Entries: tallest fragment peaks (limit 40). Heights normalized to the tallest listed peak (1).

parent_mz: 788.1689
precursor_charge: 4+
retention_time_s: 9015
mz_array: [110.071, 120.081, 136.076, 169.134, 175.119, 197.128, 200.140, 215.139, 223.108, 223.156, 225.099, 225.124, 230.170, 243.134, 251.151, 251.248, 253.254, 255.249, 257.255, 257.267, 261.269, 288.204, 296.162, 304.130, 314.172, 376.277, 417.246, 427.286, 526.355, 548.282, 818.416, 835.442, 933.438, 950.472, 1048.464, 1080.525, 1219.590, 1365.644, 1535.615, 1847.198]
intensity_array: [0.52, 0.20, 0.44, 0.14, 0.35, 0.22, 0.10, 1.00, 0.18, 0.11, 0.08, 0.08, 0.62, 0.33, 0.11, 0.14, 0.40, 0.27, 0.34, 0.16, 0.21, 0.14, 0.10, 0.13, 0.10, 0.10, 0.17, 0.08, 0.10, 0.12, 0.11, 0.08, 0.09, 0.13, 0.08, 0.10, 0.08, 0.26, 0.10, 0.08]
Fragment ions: a2+ = 215.139 | intact tag = 230.170 | immonium H = 110.071 | immonium Y = 136.076 | y1+ = 175.119 | b2+ = 243.134 | y11-NH3+ = 1365.644 | int. PV = 197.128 | immonium F = 120.081 | y3+ = 417.246 | int. PV-CO = 169.134 | y7+ = 950.472 | int. PVVDH = 548.282 | y6-NH3+ = 818.416 | int. HL = 251.151 | int. HL-CO = 223.156 | b3-H2O+ = 296.162 | b3+ = 314.172 | y7-NH3+ = 933.438 | y6+ = 835.442 | b2-H2O+ = 225.124 | y8-NH3+ = 1048.464
Peptide matches:
1. ELASYVSK(tmt)PVVDHLFAVDDFRDLER, fairly high
Formula: C140[13C]4H222N35[15N]O43
Monoisotopic mass: 3148.6396 Da
Intensity explained: 66%
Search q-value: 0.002
Source protein: VWFA domain-containing protein (MGAL_10B085500, A0A8B6GSG4)
Position in protein: 274-298
Protein's organism: Mytilus galloprovincialis
Observed mass: 3148.646 Da

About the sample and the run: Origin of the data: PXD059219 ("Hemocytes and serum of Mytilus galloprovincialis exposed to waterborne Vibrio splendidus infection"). Species sampled: Mytilus galloprovincialis. The sample: run type: fraction series; material: hemocytes; tmt mix: 5 control and 5 Vibrio splendidus infected pools; fraction: high pH fraction 5. Digestion enzyme: trypsin. Data acquired on LTQ Orbitrap Elite.